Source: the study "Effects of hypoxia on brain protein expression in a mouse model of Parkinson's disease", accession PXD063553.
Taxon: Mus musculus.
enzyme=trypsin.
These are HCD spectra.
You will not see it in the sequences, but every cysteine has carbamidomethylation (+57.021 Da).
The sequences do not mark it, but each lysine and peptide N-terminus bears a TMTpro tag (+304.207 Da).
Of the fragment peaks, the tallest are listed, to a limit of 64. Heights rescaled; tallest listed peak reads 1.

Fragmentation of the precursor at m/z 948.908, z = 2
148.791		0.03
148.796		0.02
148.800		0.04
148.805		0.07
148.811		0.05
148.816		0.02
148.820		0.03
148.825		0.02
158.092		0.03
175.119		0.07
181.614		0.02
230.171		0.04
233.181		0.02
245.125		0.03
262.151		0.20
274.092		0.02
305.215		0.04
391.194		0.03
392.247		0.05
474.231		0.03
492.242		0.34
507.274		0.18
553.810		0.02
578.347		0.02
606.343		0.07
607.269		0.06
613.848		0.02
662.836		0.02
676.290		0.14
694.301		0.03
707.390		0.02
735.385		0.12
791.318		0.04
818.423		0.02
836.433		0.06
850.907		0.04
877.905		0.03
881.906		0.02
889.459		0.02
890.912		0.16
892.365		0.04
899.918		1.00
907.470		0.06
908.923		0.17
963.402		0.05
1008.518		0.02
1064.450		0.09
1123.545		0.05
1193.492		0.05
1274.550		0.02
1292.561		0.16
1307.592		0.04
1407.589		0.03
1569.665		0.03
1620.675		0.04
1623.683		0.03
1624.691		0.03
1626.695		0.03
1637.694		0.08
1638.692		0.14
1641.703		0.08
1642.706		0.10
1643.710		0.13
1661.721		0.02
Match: SDVETATDS(+79.97)DTESR 99%
Elemental formula: C65[13C]7H119N18[15N]2O37P | Monoisotopic mass: 1895.7958 Da | Share of listed intensity explained: 66% | Cleavages seen: 13 of 13 | Protein: Disks large-associated protein 2 (Dlgap2, Q8BJ42) | Protein positions: 737-750 | Residues whose order the peaks leave open: none
Assigned peaks:
mz,ion
899.918,precursor-H3PO4^2+
492.242,y4
262.151,y2
507.274,b2
1292.561,y12-H3PO4
676.290,y6-H3PO4
735.385,b4
1064.450,y10-H3PO4
175.119,y1
606.343,b3
607.269,y5
836.433,b5
907.470,b6
1123.545,b8
1193.492,y11-H3PO4
392.247,b1
963.402,y9-H3PO4
1307.592,b10-H3PO4
305.215,tag ion
892.365,y8-H3PO4
791.318,y7-H3PO4
474.231,y4-H2O
391.194,y3
1407.589,y13-H3PO4
158.092,y1-NH3
245.125,y2-NH3
578.347,a3
818.423,b5-H2O
1008.518,b7
889.459,b6-H2O
707.390,a4